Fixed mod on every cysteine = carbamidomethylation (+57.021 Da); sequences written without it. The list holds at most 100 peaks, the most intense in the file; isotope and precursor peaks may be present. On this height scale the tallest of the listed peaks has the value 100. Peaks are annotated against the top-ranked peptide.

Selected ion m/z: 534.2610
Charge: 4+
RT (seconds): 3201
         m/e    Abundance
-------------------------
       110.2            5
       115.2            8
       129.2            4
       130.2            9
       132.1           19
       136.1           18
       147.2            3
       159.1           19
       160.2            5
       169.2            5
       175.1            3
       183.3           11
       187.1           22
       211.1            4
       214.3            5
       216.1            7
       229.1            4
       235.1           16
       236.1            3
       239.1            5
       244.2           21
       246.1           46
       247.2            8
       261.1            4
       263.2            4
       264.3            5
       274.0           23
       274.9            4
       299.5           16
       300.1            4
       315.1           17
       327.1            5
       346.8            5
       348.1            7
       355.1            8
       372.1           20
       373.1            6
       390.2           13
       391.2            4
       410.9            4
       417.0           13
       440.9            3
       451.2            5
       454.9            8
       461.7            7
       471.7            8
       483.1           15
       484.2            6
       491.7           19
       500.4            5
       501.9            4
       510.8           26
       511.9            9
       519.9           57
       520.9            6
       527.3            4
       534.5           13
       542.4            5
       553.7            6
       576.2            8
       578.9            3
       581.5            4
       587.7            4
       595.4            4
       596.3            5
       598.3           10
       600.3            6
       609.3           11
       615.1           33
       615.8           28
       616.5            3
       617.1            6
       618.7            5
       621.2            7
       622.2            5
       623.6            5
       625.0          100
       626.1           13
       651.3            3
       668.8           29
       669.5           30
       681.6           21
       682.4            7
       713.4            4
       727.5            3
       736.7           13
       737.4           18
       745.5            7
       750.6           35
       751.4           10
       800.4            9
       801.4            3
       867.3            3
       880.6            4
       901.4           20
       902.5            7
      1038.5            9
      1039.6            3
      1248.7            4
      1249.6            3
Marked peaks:
mz,ion
159.1,imm(W)
175.1,y1
229.1,y2-NH3
246.1,y2
274.0,b2
315.1,y3-H2O
372.1,y4-H2O
390.2,y4
391.2,y4 13C
417.0,y12 3+
451.2,y9 2+
454.9,y13 3+
510.8,y10-H2O 2+
519.9,y10 2+
527.3,y5
576.2,y11 2+
598.3,y6
615.8,y12-H2O 2+
625.0,y12 2+
681.6,y13 2+
713.4,y7
800.4,y8
801.4,y8 13C
901.4,y9 or b16 2+
1038.5,y10
1039.6,y10 13C
1248.7,y12
1249.6,y12 13C
Top hit: SWQGWQIPIHTSDAHGSAR [confident, 99%]
Calculated monoisotopic mass: 2133.0140 Da
Precursor error: +0.4 ppm
Matched intensity: 43%
Bonds covered: 13 of 18
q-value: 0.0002
Order not fixed by the main ion series: S1-W2, Q3-Q6, G16-S17

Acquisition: Source species: Methylorubrum extorquens PA1. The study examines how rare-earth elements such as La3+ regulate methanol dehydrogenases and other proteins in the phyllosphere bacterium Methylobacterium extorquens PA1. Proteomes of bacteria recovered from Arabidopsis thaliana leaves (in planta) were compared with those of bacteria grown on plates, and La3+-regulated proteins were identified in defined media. The sample: strain: PA1; material: bacterial cells. Peptides were generated by digestion with trypsin. These are HCD spectra acquired on Orbitrap Fusion. Fragment tolerance: 0.5 m/z.